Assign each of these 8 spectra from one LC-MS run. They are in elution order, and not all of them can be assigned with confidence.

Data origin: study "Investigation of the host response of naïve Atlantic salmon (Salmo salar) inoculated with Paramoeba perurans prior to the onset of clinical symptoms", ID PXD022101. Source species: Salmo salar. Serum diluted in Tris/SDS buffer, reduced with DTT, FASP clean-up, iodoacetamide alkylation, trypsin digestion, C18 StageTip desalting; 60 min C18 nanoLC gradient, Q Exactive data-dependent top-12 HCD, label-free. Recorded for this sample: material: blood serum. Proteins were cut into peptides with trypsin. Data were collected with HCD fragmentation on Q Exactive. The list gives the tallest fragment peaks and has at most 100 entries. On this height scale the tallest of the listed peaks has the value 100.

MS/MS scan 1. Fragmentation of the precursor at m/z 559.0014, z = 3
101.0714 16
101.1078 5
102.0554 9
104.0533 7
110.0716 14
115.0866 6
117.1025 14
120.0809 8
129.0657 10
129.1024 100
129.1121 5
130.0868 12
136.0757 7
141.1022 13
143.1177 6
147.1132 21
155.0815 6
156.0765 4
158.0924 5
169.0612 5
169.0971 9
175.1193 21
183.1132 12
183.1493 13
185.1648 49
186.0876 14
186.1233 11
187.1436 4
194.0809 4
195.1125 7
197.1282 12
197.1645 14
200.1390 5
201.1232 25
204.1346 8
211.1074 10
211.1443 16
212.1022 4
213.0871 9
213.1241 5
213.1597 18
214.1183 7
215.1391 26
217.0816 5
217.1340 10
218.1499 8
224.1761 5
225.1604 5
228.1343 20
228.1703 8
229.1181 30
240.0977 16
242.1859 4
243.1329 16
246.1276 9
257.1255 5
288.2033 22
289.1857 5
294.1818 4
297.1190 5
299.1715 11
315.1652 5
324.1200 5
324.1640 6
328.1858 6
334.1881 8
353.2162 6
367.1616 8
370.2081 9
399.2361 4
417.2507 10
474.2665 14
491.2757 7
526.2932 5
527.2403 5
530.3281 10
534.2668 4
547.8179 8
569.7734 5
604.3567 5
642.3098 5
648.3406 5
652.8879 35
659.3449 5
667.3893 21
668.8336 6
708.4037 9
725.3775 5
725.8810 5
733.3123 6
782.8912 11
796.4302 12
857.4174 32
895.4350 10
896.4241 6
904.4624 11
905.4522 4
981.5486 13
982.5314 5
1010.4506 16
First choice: KLEPLIK(cam)EHIELR [moderate]
Peak labels:
mz,ion
101.11,a1
102.06,E immonium
110.07,H immonium
129.11,R immonium
158.09,y1-NH3
175.12,y1
224.18,b2-H2O
225.16,b2-NH3
242.19,b2
288.20,y2
353.22,b3-H2O
399.24,y3-H2O
417.25,y3
491.28,y7++
530.33,y4
547.82,y8++
604.36,y9++
652.89,y10++
667.39,y5
708.40,y11-H2O++
796.43,y6
981.55,y7

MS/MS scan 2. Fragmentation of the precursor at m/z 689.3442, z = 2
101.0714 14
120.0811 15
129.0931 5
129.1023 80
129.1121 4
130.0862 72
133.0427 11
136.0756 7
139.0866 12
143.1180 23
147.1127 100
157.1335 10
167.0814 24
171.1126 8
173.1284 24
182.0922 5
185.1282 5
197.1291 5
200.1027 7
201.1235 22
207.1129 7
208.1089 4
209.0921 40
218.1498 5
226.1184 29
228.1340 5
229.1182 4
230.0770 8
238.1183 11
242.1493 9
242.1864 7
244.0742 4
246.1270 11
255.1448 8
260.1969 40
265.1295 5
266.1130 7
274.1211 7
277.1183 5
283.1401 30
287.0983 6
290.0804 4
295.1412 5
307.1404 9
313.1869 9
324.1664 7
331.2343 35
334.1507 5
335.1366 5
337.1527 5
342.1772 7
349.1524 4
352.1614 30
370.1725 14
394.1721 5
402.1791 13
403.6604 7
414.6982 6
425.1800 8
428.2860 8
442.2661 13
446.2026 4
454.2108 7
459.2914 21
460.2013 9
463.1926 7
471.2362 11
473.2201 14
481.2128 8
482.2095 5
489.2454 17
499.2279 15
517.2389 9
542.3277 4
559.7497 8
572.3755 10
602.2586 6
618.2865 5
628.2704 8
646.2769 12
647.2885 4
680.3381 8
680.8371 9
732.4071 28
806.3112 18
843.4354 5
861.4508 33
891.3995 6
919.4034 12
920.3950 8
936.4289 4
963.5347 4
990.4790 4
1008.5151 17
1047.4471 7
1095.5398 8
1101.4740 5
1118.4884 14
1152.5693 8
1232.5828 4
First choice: KD(-h2o)GSFEC(cam)IQAIK [high]
Peak labels:
mz,ion
101.07,Q immonium
120.08,F immonium
129.10,y1-H2O
130.09,y1-NH3
133.04,C(cam) immonium
147.11,y1
157.13,int. AI-CO
185.13,int. AI
200.10,int. QA
208.11,b2-H2O
209.09,b2-NH3
226.12,b2
242.15,int. IQ
242.19,y2-H2O
246.13,int. C(cam)I-CO
255.14,a3
260.20,y2
265.13,b3-H2O
266.11,b3-NH3
274.12,int. C(cam)I
277.12,int. FE
283.14,b3
290.08,int. EC(cam)
313.19,int. IQA
331.23,y3
342.18,a4
352.16,b4-H2O
370.17,b4
402.18,int. C(cam)IQ
403.66,b7++
442.27,y4-NH3
459.29,y4
460.20,b8++
473.22,int. C(cam)IQA
489.25,a5
499.23,b5-H2O
517.24,b5
559.75,b10++
572.38,y5
618.29,a6
628.27,b6-H2O
646.28,b6
680.34,precursor-H2O++
680.84,precursor-NH3++
732.41,y6
806.31,b7
843.44,y7-H2O
861.45,y7
891.40,a8
919.40,b8
1008.52,y8
1047.45,b9
1095.54,y9
1101.47,b10-NH3
1118.49,b10
1152.57,y10

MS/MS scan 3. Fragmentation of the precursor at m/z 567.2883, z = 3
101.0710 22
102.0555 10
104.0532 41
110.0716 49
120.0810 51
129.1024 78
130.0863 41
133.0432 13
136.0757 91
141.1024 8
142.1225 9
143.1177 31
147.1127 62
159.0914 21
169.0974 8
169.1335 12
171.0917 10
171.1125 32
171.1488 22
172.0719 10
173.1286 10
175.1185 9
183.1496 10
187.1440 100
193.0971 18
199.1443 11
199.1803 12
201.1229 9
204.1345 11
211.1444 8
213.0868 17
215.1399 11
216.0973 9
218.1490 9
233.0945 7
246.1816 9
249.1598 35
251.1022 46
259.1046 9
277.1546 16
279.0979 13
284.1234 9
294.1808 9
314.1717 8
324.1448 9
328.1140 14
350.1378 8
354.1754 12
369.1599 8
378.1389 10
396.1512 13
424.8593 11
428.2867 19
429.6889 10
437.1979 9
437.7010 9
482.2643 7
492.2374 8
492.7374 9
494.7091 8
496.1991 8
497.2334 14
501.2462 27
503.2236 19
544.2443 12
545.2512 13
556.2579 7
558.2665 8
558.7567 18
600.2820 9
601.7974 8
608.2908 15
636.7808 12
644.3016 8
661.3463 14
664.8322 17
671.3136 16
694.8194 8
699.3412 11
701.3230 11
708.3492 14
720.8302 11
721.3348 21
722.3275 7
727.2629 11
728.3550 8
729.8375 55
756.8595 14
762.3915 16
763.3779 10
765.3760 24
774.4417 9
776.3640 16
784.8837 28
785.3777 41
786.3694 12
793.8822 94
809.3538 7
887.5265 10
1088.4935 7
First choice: IGNSLVDNGIHNPLAK plus a potassium ion in place of a proton (+37.956 Da), site not determined [high]
Peak labels:
mz,ion
110.07,H immonium
129.10,y1-H2O
130.09,y1-NH3
143.12,a2
147.11,y1
171.11,b2
201.12,y2-NH3
218.15,y2
354.18,b4-H2O
428.29,y4
482.26,y9++
558.76,y10++
608.29,y11++
636.78,b12++
664.83,y12++
699.34,y13-H2O++
708.35,y13++
756.86,y14-NH3++
765.38,y14++
784.88,y15-H2O++
785.38,y15-NH3++
793.88,y15++

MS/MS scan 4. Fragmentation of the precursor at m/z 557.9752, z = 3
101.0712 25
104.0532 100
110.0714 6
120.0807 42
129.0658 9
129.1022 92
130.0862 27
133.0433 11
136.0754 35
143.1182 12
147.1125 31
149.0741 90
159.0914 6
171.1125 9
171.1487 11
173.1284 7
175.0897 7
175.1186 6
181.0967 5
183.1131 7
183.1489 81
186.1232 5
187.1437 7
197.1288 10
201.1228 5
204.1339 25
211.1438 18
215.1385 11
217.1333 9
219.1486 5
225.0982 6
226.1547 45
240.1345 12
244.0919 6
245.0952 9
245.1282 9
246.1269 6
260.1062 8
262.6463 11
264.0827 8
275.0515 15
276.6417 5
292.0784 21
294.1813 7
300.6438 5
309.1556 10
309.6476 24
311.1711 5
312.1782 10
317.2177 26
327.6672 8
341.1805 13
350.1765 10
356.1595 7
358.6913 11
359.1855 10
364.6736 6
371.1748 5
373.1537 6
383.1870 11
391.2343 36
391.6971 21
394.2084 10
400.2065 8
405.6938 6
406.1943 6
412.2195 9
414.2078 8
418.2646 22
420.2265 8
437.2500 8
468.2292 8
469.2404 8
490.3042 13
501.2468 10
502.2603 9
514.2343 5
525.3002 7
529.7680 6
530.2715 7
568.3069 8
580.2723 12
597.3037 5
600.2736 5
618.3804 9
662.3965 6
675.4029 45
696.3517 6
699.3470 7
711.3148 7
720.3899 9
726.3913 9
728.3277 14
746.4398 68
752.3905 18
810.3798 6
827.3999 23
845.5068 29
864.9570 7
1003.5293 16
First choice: PKDQMQVVAGSLTLGK [very high]
Peak labels:
mz,ion
101.07,Q immonium
104.05,M immonium
129.10,y1-H2O
130.09,y1-NH3
147.11,y1
186.12,y2-H2O
201.12,y4-NH3++
204.13,y2
226.15,b2
300.64,b5++
317.22,y3
341.18,b3
356.16,b6-NH3++
364.67,b6++
405.69,b7-NH3++
406.19,b7-NH3++ iso1
414.21,b7++
418.26,y4
469.24,b4
600.27,b5
618.38,y6
675.40,y7
711.31,b6-NH3
746.44,y8
810.38,b7-NH3
827.40,b7
845.51,y9

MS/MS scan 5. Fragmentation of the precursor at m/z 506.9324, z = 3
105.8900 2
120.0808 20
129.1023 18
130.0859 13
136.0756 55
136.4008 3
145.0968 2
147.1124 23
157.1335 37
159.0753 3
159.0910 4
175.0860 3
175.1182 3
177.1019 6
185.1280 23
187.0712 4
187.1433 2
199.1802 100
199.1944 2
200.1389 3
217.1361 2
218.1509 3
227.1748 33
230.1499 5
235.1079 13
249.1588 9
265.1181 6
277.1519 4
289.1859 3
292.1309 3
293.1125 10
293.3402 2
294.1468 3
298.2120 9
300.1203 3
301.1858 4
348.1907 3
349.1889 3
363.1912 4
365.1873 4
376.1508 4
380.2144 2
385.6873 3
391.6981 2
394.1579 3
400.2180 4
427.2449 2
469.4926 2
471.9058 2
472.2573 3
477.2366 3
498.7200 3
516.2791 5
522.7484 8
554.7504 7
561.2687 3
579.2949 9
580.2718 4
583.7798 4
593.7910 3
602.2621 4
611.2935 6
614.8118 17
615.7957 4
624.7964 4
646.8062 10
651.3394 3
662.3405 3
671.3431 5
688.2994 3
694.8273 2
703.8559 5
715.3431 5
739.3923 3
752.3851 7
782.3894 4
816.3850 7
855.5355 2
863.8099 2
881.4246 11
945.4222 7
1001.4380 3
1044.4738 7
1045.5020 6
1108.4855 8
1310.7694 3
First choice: unassigned

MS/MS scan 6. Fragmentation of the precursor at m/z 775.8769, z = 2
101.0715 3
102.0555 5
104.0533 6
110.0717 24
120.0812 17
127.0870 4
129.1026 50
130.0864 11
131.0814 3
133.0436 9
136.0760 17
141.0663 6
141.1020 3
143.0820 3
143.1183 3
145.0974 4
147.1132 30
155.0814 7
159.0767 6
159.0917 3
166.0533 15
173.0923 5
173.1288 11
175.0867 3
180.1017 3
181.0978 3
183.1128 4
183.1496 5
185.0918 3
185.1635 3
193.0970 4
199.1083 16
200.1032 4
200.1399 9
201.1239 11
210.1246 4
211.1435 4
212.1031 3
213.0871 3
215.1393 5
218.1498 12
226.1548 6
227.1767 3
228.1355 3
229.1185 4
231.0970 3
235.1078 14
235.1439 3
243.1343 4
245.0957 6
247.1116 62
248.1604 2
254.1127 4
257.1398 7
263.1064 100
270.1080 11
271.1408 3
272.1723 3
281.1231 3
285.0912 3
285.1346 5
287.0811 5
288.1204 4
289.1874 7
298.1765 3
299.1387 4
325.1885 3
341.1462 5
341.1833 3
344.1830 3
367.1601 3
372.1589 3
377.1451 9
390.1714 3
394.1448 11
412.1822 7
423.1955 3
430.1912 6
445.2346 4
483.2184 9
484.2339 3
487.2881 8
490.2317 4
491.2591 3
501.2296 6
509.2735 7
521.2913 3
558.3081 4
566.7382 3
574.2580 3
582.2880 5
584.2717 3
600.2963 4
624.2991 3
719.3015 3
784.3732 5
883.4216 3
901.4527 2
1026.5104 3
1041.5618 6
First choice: GTEAAAVTTIEIMPM(ox) [high]
Peak labels:
mz,ion
102.06,E immonium
104.05,M immonium
131.08,a2
141.07,b2-H2O
159.08,b2
166.05,y1
199.11,y2-CH4SO
245.10,y2-H2O
263.11,y2
270.11,b3-H2O
288.12,b3
341.15,b4-H2O
344.18,int. TIE
394.14,y3
412.18,b5-H2O
430.19,b5
483.22,b6-H2O
501.23,b6
582.29,b7-H2O
600.30,b7
784.37,b9-H2O
1026.51,b11-H2O

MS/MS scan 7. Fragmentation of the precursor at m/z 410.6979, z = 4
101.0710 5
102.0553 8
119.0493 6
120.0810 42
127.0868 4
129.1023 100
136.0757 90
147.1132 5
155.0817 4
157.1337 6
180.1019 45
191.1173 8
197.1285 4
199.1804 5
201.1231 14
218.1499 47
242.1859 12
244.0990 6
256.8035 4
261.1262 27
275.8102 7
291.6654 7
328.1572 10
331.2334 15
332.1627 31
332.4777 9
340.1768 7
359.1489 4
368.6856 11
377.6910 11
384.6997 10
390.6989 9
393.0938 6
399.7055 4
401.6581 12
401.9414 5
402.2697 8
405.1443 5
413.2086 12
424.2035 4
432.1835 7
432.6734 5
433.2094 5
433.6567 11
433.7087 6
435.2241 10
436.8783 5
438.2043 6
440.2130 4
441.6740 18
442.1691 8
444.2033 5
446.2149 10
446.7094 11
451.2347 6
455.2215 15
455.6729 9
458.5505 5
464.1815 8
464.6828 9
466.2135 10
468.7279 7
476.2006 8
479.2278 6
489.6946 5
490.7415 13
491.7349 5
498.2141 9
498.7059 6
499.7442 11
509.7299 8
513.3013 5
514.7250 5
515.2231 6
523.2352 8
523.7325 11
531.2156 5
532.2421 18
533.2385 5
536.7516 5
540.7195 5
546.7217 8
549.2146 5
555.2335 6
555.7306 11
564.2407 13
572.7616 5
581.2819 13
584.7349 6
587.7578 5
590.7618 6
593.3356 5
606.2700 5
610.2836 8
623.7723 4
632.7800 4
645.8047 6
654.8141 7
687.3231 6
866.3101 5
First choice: unassigned

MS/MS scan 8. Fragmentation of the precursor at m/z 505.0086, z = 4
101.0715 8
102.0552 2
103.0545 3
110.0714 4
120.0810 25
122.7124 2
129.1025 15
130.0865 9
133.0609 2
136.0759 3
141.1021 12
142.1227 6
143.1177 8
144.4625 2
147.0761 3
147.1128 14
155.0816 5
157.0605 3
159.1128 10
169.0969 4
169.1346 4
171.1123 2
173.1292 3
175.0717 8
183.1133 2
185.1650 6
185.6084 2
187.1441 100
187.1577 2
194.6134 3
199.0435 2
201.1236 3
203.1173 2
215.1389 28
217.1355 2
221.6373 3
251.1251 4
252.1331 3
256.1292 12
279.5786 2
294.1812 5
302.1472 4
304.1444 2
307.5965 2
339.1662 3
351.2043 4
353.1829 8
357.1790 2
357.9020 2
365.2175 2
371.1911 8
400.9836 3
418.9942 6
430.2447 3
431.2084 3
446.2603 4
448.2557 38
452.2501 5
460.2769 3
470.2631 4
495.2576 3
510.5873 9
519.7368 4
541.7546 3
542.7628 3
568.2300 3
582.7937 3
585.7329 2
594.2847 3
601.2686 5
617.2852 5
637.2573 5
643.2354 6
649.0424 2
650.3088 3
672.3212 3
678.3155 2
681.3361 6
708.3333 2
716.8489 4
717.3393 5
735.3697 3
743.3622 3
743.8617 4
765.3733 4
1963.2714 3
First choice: TISSVPAGSSLTLAFDPGFK plus a sodium ion in place of a proton (+21.982 Da), site not determined [low]
Peak labels:
mz,ion
120.08,F immonium
129.10,y1-H2O
130.09,y1-NH3
141.10,int. PA-CO
147.08,int. SS-CO
147.11,y1
155.08,int. PG
157.06,int. SS-H2O
169.10,int. PA
173.13,int. IS-CO
175.07,int. SS
183.11,int. IS-H2O
187.14,a2
201.12,int. IS
215.14,b2
294.18,y2
302.15,int. PGF
351.20,y3
371.19,b4-H2O
430.24,y4-H2O
448.26,y4
470.26,b5-H2O
568.23,y5-NH3
681.34,y13++
708.33,y14-NH3++
716.85,y14++
765.37,y15++